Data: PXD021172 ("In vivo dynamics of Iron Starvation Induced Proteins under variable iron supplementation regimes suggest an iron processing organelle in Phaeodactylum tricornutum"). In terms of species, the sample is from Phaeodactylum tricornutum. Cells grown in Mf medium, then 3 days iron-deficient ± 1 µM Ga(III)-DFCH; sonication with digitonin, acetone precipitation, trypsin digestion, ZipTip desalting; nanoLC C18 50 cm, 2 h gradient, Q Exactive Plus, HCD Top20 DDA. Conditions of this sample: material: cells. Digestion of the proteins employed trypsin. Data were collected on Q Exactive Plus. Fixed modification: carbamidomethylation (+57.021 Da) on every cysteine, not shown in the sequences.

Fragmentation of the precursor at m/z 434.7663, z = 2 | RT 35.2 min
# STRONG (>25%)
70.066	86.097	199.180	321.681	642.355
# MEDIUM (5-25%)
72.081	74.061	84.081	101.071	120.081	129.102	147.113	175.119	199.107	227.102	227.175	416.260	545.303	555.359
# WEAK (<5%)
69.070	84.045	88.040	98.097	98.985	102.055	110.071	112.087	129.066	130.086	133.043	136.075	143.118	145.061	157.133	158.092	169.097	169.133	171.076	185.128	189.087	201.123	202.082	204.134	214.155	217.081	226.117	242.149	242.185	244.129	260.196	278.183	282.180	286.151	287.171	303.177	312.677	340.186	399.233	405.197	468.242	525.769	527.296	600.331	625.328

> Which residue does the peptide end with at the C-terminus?
Arginine, i.e. R.

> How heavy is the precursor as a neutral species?
Subtract 1.00728 from the m/z and multiply the result by 2: 867.518 Da.

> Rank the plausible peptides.
LLPELQR (0.98)

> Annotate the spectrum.
ion	m/z
Imm-L/I	86.097
Imm-P	70.066
y5++	321.681
a2+	199.180
y5+	642.355
y3+	416.260
y4+	545.303
y1+	175.119
internal PE	227.102
internal PE-CO	199.107
b2+	227.175
Imm-Q	101.071
y2+	303.177
internal LQ-CO	214.155
Imm-E-H2O	84.045
y5-NH3+	625.328
internal LPE	340.186
y2-NH3+	286.151
y5-H2O++	312.677
y1-NH3+	158.092
Imm-E	102.055
internal LQ	242.149
y3-NH3+	399.233
Imm-R-NH3	112.087
y4-H2O+	527.296
internal PELQ	468.242

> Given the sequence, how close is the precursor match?
m/z calculated: 434.7662. Resulting error: +0.3 ppm.